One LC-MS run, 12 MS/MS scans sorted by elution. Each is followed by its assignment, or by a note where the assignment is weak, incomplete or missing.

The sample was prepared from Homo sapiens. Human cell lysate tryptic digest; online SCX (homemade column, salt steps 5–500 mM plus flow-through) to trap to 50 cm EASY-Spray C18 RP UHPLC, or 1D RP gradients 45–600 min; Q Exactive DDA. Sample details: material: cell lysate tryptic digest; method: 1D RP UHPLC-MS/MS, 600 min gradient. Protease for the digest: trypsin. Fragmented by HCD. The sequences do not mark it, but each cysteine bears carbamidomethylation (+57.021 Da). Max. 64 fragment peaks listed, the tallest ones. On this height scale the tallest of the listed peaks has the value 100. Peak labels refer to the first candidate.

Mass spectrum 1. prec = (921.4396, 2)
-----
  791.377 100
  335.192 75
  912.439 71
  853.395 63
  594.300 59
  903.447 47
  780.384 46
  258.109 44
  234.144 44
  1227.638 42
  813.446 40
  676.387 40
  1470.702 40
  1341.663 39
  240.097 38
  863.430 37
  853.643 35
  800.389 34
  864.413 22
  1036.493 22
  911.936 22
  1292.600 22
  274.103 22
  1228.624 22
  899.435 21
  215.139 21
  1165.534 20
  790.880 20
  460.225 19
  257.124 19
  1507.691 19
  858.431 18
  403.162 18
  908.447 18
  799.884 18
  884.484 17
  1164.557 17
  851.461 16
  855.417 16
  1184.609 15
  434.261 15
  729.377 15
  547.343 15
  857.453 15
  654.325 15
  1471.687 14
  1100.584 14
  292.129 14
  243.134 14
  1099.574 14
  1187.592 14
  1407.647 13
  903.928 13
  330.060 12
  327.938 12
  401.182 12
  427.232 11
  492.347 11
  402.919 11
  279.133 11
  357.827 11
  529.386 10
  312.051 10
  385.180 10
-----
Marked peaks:
215.139: a2
234.144: y2
240.097: internal EQ-H2O
243.134: b2
258.109: internal EQ
335.192: y3
434.261: y4
547.343: y5
676.387: y6
790.880: y14-H2O++
791.377: y14-NH3++
799.884: y14++
800.389: y14++ isotope
813.446: y7
864.413: y15++
884.484: y8
911.936: parent-H2O++
912.439: parent-NH3++
1341.663: y12
1407.647: b12
1470.702: y13
Hits: {"LEQENDDLAHELVTSK with an M+1 precursor": "85%"}
Theoretical neutral mass: 1839.8850 Da
Cleavages seen: 11 of 15
Measured neutral mass: 1840.865 Da (M+1 peak)

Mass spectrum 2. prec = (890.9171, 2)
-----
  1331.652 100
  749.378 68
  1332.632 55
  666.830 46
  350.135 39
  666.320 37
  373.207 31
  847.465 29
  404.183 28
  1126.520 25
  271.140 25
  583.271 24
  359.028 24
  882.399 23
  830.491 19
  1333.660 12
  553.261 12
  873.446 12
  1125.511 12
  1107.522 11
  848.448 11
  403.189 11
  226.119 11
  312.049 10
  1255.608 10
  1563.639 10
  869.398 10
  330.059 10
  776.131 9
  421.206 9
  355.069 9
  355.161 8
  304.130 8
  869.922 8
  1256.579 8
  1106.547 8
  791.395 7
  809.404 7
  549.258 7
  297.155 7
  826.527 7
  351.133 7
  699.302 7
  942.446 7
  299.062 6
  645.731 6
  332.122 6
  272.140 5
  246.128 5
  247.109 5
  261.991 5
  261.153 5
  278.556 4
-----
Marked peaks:
261.153: y2
332.122: b3-H2O
350.135: b3
553.261: y4
666.830: y11++
749.378: y6
848.448: y7
882.399: parent-NH3++
1106.547: y9
1332.632: y11
Hits: {"EGYVPQ[+0.9840]EEVPVYENK": "75%", "EGYVPQEEVPVYENK with an M+1 precursor": "25%"}
Taxon: Homo sapiens
Measured neutral mass: 1779.820 Da

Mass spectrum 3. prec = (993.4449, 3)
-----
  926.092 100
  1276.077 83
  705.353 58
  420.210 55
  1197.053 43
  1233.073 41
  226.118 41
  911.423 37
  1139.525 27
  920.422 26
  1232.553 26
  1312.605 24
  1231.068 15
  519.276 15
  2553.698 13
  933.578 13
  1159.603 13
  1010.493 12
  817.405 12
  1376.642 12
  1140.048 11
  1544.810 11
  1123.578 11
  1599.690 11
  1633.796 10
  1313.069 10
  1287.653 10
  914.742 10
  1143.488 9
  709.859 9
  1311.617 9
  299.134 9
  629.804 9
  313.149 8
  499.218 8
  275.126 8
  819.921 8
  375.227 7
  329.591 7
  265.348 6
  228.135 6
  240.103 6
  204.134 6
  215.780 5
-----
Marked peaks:
313.149: internal SPQ
375.227: y3
817.405: y15++
911.423: y8
926.092: y25+++
1010.493: y9
1123.578: y10
1139.525: y20++
1197.053: y21++
1232.553: y22++
1276.077: y23++
1633.796: y15
Hits: {"DSPQSADCNQEIATSHNIVYCGGVLDK": "90%"}
Theoretical neutral mass: 2977.3182 Da
Cleavages seen: 10 of 26
Taxon: Homo sapiens
Measured neutral mass: 2977.313 Da

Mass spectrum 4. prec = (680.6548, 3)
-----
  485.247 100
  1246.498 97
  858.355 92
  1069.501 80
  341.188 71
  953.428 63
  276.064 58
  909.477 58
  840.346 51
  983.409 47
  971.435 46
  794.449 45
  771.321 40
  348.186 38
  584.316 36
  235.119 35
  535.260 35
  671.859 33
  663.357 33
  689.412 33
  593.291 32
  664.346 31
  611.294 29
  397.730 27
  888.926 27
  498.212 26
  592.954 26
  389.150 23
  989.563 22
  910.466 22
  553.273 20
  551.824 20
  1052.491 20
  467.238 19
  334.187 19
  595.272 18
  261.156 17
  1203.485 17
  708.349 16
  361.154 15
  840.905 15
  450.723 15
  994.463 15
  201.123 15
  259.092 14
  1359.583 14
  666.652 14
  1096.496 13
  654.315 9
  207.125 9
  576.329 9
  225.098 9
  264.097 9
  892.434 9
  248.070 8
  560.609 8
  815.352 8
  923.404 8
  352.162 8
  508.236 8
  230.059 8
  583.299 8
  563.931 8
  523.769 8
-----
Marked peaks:
201.123: internal SI
207.125: internal PH-CO
225.098: internal HS
230.059: internal CS-H2O
235.119: internal PH
248.070: internal CS
261.156: y2
264.097: b2
276.064: internal CD
334.187: internal PVH
341.188: y6++
348.186: y3
361.154: b3
389.150: internal ICD
397.730: y7++
467.238: y4-H2O
485.247: y4
498.212: b4
508.236: internal PHLC
535.260: y9++
583.299: a5
584.316: y5
592.954: y15+++
593.291: y15+++ isotope
611.294: b5
663.357: y6-H2O
664.346: y6-NH3
708.349: internal PHLCSI
771.321: b6
794.449: y7
840.346: b7-H2O
858.355: b7
888.926: y15++
909.477: y8
953.428: b8-H2O
971.435: b8
1052.491: y9-NH3
1069.501: y9
1246.498: b10
1359.583: b11
Hits: {"[+43.0058]-GYPHLCSICDLPVHSNK": "99%"}
Theoretical neutral mass: 2038.9353 Da
Cleavages seen: 14 of 16
Taxon: Homo sapiens
Measured neutral mass: 2038.943 Da

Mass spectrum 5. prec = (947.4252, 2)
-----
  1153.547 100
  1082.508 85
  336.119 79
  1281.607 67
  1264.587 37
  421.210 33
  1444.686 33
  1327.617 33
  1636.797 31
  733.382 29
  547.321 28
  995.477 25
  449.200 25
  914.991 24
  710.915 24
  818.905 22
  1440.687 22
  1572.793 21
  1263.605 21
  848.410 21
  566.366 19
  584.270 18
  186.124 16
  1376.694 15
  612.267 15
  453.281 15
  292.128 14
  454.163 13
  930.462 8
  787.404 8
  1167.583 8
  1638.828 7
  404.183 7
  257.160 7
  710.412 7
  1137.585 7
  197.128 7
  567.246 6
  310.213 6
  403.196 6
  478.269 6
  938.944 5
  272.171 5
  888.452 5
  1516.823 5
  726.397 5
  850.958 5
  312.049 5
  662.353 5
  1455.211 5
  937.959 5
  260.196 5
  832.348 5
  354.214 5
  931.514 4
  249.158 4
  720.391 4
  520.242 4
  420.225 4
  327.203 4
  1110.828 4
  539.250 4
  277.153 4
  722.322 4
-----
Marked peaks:
249.158: internal LY-CO
277.153: internal LY
292.128: internal YQ
336.119: b3
421.210: a4
449.200: b4
520.242: internal DLYQ
547.321: y5
584.270: a5
612.267: b5
662.353: y6
733.382: y7
848.410: y8
995.477: y9
1082.508: y10
1153.547: y11
1263.605: y12-H2O
1264.587: y12-NH3
1281.607: y12
Hits: {"YGDLYQASFDADSATLR with an M+1 precursor": "90%"}
Theoretical neutral mass: 1891.8588 Da
Cleavages seen: 10 of 16
Taxon: Homo sapiens
Measured neutral mass: 1892.836 Da (M+1 peak)

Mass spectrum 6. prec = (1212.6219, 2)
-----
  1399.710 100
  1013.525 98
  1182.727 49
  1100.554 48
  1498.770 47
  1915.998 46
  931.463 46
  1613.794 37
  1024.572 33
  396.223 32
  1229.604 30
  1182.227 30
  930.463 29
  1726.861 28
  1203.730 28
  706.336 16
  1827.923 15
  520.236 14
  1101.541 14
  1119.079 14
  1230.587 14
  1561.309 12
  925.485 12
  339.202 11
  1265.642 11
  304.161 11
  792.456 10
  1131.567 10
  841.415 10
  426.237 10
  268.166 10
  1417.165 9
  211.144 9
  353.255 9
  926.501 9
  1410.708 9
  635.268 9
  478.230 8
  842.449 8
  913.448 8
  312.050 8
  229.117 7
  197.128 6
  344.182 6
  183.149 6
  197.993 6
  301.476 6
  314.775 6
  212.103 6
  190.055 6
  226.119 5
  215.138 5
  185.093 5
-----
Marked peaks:
183.149: internal PL-CO
185.093: internal SP
197.128: internal TL-H2O
211.144: internal PL
215.138: internal TL
229.117: internal LD
268.166: b3
304.161: y2
339.202: internal PLQ
396.223: internal GPLQ
426.237: internal PLQS
520.236: y4
706.336: y6
792.456: b8-H2O
925.485: b9
1013.525: y9
1024.572: b10
1100.554: y10
1229.604: y11
1399.710: y13
1498.770: y14
1613.794: y15
1726.861: y16
1827.923: y17
Hits: {"IGPLQSTLDVGLESPPLSVSEER with an M+1 precursor": "90%"}
Theoretical neutral mass: 2422.2591 Da
Cleavages seen: 12 of 22
Taxon: Homo sapiens
Measured neutral mass: 2423.229 Da (M+1 peak)

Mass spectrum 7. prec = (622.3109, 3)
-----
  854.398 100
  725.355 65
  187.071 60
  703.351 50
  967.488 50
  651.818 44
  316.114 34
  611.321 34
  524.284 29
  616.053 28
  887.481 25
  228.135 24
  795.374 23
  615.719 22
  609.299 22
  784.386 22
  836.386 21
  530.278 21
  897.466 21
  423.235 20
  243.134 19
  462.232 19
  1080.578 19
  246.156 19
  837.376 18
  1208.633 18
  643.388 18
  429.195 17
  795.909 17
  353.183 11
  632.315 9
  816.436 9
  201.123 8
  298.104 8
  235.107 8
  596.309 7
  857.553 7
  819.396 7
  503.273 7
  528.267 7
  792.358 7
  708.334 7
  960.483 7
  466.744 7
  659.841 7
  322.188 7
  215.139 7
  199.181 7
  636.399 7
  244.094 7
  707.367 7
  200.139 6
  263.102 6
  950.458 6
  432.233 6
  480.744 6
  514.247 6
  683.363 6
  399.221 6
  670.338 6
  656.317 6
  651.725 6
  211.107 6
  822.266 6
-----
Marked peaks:
187.071: b2
200.139: internal VQ-CO
215.139: internal EI-CO
228.135: internal VQ
243.134: internal EI
244.094: internal EN
298.104: b3-H2O
316.114: b3
322.188: y2
423.235: y3
429.195: b4
524.284: y4
528.267: b5
596.309: y10-NH3++
611.321: y5
656.317: b6
659.841: y11-H2O++
708.334: y6-NH3
725.355: y6
784.386: b7
836.386: y7-H2O
837.376: y7-NH3
854.398: y7
897.466: b8
950.458: y8-NH3
967.488: y8
1080.578: y9
1208.633: y10
Hits: {"GEEIVQQLIENSTTFR with an M+1 precursor": "90%"}
Theoretical neutral mass: 1862.9374 Da
Cleavages seen: 13 of 15
Taxon: Homo sapiens
Measured neutral mass: 1863.911 Da (M+1 peak)

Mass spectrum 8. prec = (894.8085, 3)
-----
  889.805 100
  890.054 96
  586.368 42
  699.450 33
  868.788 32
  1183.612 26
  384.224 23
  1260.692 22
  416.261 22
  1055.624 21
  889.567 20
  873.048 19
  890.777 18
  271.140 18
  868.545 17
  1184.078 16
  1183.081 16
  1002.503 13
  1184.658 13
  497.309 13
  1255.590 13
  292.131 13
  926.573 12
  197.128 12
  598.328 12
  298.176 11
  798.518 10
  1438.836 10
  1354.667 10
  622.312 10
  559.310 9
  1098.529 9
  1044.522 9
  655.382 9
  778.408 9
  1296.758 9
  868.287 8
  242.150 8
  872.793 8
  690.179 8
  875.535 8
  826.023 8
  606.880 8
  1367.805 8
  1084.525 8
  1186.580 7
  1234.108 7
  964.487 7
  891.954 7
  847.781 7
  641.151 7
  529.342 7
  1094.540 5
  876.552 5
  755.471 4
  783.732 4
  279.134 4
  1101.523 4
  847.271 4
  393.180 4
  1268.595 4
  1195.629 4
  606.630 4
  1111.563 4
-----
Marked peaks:
242.150: internal VAA
271.140: b3
384.224: b4
416.261: y4
497.309: b5
529.342: y5
586.368: y6
655.382: b7
699.450: y7
798.518: y8
926.573: y9
1055.624: y10
1296.758: y12
1367.805: y13
1438.836: y14
Hits: {"AAQLIGTCSQNVAAIQEQVLGLGALR with an M+1 precursor": "35%", "AAQLIGTCSQN[+0.9840]VAAIQEQVLGLGALR": "30%", "AAQLIGTCSQ[+0.9840]NVAAIQEQVLGLGALR": "20%"}
Taxon: Homo sapiens
Measured neutral mass: 2681.404 Da (M+1 peak)

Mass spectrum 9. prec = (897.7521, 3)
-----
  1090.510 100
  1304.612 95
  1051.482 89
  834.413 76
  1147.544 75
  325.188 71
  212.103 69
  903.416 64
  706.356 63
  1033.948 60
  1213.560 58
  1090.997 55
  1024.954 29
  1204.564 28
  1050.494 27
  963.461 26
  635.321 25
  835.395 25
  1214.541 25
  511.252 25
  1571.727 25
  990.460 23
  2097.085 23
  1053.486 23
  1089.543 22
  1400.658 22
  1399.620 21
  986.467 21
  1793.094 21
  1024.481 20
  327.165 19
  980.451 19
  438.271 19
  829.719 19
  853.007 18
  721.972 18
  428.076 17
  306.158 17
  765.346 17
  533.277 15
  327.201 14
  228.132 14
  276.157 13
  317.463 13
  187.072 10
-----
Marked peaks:
187.072: b2
212.103: internal PN
306.158: y2
325.188: internal PNL
438.271: internal PNLI
511.252: b5
635.321: y5
706.356: y6
834.413: y7
835.395: y21+++
903.416: y15++
963.461: y8
1024.954: y17-H2O++
1033.948: y17++
1050.494: y9
1090.510: y18++
1213.560: y10
1399.620: y11
1571.727: y13
Hits: {"DAPNLICTPHTAWYSEQASLEMR with an M+1 precursor": "90%"}
Theoretical neutral mass: 2689.2265 Da
Cleavages seen: 13 of 22
Taxon: Homo sapiens
Measured neutral mass: 2690.234 Da (M+1 peak)

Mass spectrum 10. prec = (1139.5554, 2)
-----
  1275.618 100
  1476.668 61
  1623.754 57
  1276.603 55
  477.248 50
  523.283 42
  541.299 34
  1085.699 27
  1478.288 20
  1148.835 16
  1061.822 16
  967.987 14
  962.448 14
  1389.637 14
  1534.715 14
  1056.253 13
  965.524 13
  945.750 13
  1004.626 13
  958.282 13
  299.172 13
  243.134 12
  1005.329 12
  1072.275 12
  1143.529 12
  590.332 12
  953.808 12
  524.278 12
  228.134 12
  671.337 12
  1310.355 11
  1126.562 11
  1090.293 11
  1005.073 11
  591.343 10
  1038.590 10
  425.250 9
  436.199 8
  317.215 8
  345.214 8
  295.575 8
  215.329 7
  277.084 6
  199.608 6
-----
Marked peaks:
228.134: internal LN
243.134: b2
299.172: internal LNA
317.215: y3
477.248: y4
523.283: b5-H2O
524.278: b5-NH3
541.299: b5
590.332: y5
1275.618: y11
1389.637: y12
1476.668: y13
1623.754: y14
Hits: {"ELLNALFSNPMDDNLICAVK with an M+1 precursor": "90%"}
Theoretical neutral mass: 2276.1181 Da
Cleavages seen: 9 of 19
Taxon: Homo sapiens
Measured neutral mass: 2277.096 Da (M+1 peak)

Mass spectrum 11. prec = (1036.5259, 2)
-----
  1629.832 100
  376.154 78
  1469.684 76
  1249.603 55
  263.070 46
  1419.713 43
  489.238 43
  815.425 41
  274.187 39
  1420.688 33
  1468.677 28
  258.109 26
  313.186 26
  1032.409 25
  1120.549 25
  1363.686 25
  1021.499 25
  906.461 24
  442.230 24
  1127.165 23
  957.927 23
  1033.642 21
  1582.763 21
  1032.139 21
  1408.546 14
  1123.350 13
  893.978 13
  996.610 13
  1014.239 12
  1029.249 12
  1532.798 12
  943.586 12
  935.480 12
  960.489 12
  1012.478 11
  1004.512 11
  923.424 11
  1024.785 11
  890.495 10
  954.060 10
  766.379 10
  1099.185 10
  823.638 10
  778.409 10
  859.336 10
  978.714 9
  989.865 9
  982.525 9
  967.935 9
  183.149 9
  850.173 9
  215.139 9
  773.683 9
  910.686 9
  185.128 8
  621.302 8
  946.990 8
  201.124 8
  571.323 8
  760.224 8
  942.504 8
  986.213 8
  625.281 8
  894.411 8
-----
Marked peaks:
185.128: b2
274.187: y2
313.186: b3
442.230: b4
778.409: y6
815.425: y14++
906.461: y7
1021.499: y8
1120.549: y9
1249.603: y10
1419.713: y12
1532.798: y13
1629.832: y14
Hits: {"LAQEPLGLEVDQFLEDVR with an M+1 precursor": "90%"}
Theoretical neutral mass: 2070.0633 Da
Cleavages seen: 11 of 17
Taxon: Homo sapiens
Measured neutral mass: 2071.037 Da (M+1 peak)

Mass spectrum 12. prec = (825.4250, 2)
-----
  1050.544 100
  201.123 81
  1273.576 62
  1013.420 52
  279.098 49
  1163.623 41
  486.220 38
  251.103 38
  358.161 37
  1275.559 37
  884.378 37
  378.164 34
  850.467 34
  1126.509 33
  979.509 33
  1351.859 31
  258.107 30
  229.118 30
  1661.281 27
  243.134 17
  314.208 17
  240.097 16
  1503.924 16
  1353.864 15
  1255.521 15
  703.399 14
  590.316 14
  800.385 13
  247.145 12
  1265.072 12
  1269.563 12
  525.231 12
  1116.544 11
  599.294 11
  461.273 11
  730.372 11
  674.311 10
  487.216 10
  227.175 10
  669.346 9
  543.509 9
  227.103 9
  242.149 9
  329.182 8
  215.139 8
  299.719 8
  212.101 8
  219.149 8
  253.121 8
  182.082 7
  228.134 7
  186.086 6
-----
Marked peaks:
201.123: a2
229.118: b2
358.161: b3
461.273: y4
486.220: b4
590.316: y5
703.399: y6
850.467: y7
979.509: y8
1050.544: y9
1163.623: y10
Hits: {"DIEQIAEFLEQSVK with an M+1 precursor": "90%"}
Theoretical neutral mass: 1647.8356 Da
Cleavages seen: 9 of 13
Taxon: Homo sapiens
Measured neutral mass: 1648.835 Da (M+1 peak)